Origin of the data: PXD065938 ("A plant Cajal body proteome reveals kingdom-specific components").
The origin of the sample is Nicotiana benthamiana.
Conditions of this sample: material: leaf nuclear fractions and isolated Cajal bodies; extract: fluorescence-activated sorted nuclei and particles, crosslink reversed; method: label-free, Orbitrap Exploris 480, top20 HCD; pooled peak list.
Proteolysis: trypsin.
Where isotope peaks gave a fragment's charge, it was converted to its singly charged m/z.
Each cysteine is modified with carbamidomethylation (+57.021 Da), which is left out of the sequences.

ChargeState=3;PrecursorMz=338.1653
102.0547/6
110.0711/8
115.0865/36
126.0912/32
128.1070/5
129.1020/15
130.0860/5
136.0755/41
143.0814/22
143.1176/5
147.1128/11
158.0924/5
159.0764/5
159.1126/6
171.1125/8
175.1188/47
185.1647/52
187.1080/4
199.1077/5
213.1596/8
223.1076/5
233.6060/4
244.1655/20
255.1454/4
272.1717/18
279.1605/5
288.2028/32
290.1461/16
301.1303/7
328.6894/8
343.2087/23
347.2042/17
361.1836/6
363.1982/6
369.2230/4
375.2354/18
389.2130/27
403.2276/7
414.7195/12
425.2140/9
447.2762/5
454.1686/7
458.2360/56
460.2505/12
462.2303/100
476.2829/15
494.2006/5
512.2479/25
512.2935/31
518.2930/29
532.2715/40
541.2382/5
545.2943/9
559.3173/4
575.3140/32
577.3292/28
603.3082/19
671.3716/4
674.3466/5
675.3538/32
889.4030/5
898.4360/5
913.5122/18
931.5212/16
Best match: NSHDVAVDR (probable, 90%)
Modified residues: none
Molecular formula: C40H65N15O16
Precursor error: +0.7 ppm
Share of listed intensity explained: 13%
Peak identities: 110.0711 (immonium H) | 158.0924 (y(1)-NH3) | 175.1188 (y(1)) | 290.1461 (y(2)) | 389.2130 (y(3)) | 454.1686 (b(4)) | 460.2505 (y(4)) | 559.3173 (y(5)) | 674.3466 (y(6)) | 898.4360 (y(8))